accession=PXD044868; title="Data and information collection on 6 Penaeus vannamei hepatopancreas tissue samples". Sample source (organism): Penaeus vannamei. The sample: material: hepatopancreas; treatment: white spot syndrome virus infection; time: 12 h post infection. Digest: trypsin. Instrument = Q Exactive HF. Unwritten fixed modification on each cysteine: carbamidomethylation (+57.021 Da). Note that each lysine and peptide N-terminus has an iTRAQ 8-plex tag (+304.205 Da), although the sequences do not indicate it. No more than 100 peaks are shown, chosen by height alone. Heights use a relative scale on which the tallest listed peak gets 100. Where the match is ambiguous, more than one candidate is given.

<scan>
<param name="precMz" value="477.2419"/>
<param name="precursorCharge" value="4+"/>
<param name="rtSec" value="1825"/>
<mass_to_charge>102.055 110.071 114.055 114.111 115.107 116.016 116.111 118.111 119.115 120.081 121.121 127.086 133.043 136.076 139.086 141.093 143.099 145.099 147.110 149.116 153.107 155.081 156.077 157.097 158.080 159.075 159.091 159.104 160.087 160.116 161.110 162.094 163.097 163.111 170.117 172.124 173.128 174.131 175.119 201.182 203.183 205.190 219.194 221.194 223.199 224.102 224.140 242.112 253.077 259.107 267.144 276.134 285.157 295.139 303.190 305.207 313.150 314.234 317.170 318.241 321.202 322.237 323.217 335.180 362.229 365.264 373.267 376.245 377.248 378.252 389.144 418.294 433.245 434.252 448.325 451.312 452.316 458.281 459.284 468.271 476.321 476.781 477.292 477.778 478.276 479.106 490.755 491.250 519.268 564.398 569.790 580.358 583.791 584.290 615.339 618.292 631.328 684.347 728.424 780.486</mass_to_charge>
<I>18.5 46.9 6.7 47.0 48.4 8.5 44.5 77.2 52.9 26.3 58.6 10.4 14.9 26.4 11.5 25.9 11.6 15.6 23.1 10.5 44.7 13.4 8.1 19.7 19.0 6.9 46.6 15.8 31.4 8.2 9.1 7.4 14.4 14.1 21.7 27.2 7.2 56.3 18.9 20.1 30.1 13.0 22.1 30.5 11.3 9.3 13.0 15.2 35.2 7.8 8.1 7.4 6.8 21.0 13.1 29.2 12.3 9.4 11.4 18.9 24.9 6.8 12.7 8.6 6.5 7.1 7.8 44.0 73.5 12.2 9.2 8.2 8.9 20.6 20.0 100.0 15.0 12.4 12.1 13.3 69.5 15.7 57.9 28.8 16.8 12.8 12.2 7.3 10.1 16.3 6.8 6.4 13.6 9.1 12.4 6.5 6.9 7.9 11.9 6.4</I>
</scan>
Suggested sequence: YFIHDGECEK [90%]
Modifications: only the fixed ones
Explained intensity: 31%
Cleavages seen: 9 of 9
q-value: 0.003
Protein: Lectin B isoform 3 (C7M84_007817, A0A423UBL8)
Location: 137-146
Precursor neutral mass: 1904.938 Da
Explained peaks: Imm-E 102.055; Imm-H 110.071; tag reporter 114.111; tag reporter 115.107; tag reporter 116.111; tag reporter 118.111; tag reporter 119.115; tag reporter 121.121; Imm-C(cam) 133.043; Imm-Y 136.076; b4(2+) 433.245; y1 451.312; y1 M+1 452.316; b1 468.271; b5(2+) 490.755; b6(2+) 519.268; y2 580.358; b7(2+) 583.791; b7(2+) M+1 584.290; b2 615.339; b3 728.424